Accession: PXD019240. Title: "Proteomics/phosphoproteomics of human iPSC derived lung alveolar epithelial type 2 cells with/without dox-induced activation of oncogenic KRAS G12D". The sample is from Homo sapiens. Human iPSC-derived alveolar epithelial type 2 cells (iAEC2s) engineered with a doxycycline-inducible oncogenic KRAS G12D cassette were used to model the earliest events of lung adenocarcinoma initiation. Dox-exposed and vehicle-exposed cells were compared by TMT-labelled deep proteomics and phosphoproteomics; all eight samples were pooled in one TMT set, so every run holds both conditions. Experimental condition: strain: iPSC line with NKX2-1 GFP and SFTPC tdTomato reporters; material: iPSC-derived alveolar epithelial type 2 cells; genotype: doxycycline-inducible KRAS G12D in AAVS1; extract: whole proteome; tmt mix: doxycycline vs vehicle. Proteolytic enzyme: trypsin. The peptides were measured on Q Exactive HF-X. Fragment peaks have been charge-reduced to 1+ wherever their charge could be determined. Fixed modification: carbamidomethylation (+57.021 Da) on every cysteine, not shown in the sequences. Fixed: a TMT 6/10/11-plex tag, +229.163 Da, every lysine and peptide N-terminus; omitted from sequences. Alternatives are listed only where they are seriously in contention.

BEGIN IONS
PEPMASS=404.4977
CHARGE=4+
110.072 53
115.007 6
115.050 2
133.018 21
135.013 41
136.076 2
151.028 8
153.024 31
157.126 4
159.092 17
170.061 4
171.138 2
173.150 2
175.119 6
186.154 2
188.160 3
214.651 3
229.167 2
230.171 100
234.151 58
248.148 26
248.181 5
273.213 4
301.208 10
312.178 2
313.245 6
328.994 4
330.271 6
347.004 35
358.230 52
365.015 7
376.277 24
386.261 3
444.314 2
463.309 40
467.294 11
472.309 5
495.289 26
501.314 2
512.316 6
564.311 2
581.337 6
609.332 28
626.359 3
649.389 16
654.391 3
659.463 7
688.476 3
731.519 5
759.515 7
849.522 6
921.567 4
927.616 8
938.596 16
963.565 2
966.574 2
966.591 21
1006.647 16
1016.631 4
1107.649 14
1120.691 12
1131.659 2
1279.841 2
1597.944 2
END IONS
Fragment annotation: y1 376.277, y2 463.309, y3 649.389, y4 1006.647, y5 1120.691, b1 301.208, b2 358.230, b3 495.289, b3^2+ 248.148, b4 609.332, b5 966.591, a1 273.213, a3 467.294, a4 581.337, a5 938.596, internal NK-28 444.314, internal NK 472.309, Imm-H 110.072, Imm-W 159.092, cleaved tag 230.171
Best hit: AGHNKWSK - 0.99
PTMs: only the fixed ones
Calculated monoisotopic mass: 1613.9610 Da
Intensity explained: 59%
Bonds covered: 7 of 7
Protein: Translational activator of cytochrome c oxidase 1 (TACO1, Q9BSH4)
Position in protein: 58-65
Precursor neutral mass: 1613.962 Da
Cleavage: one end was not made by the enzyme
Order not shown by the fragments: none